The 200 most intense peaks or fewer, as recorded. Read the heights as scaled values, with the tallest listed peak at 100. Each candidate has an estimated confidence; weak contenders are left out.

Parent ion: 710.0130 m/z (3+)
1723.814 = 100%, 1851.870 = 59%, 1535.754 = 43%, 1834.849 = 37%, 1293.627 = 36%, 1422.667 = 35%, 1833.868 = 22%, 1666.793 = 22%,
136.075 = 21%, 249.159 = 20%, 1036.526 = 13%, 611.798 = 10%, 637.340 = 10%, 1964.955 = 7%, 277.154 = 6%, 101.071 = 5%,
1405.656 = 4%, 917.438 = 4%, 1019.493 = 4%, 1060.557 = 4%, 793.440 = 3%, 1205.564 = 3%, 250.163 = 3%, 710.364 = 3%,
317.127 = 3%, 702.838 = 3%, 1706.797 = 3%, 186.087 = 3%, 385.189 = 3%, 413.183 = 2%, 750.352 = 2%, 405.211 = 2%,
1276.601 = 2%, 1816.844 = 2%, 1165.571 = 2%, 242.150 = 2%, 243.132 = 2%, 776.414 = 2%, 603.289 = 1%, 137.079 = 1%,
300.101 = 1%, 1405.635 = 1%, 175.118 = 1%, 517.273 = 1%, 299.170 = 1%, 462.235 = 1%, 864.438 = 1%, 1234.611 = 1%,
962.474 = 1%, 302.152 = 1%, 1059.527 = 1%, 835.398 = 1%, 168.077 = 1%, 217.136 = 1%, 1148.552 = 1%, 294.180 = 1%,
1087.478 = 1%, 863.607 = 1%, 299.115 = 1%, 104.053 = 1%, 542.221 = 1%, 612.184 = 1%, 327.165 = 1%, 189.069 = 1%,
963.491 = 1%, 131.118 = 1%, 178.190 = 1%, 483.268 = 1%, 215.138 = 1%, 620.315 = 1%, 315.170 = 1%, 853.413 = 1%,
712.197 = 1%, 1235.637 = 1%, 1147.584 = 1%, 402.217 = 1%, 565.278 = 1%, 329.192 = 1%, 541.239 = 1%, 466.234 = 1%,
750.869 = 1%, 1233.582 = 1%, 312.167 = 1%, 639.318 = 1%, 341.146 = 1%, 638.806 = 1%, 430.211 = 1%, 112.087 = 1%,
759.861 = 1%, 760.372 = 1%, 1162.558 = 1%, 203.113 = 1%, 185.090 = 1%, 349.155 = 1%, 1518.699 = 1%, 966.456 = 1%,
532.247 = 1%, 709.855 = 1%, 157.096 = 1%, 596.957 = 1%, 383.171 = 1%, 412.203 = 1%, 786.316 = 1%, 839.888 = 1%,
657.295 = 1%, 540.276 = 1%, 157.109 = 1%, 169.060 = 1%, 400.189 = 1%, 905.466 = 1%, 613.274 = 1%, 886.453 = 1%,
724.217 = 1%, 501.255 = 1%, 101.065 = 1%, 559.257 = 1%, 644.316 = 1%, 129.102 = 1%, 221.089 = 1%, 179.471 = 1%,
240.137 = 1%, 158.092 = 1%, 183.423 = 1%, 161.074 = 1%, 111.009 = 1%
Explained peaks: 1723.814 (y18); 1851.870 (y19); 1535.754 (y16); 1834.849 (y19-NH3); 1293.627 (y14); 1422.667 (y15); 1833.868 (y19-H2O); 1666.793 (y17); 136.075 (immonium Y); 249.159 (a2); 1036.526 (y11); 611.798 (y13++); 637.340 (y7); 1964.955 (y20); 277.154 (b2); 101.071 (immonium Q); 917.438 (y19-H2O++); 1019.493 (y11-NH3); 793.440 (y8); 1205.564 (y13-NH3); 250.163 (a2 iso1); 317.127 (internal-QGM); 702.838 (y15-H2O++); 1706.797 (y18-NH3); 186.087 (internal-QG); 405.211 (b3); 1276.601 (y14-NH3); 1165.571 (y12); 242.150 (internal-LQ); 243.132 (internal-LE); 776.414 (y8-NH3); 603.289 (y13-NH3++); 137.079 (immonium Y iso1); 1405.635 (y15-NH3); 175.118 (y1); 299.170 (internal-LQG); 462.235 (b4); 962.474 (y10-NH3); 302.152 (internal-GML); 835.398 (b7); 1148.552 (y12-NH3); 104.053 (immonium M); 189.069 (internal-GM); 483.268 (y5); 215.138 (internal-LE-CO); 620.315 (y7-NH3); 853.413 (y18-H2O++); 329.192 (y3); 312.167 (y3-NH3); 638.806 (y14-NH3++); 430.211 (internal-LQGM); 112.087 (immonium R-NH3); 759.861 (y16-NH3++); 157.109 (y1-H2O); 158.092 (y1-NH3); 161.074 (internal-GM-CO)
Possible identities:
1. YLQGMLEAGEGGERPGPGGPR [99%]
Formula: C90H142N28O30S
Theoretical neutral mass: 2127.0167 Da
Mass error: +0.2 ppm
Matched intensity: 90%
Backbone bonds with an ion: 15 of 20
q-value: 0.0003
Neutral mass: 2127.017 Da
Residues whose order the peaks leave open: G11-E13, P15-G16, P17-G18, G19-P20

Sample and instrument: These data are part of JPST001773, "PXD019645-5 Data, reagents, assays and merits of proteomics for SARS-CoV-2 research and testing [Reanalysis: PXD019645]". Proteolytic enzyme: trypsin. The measurements were made on Orbitrap Fusion Lumos.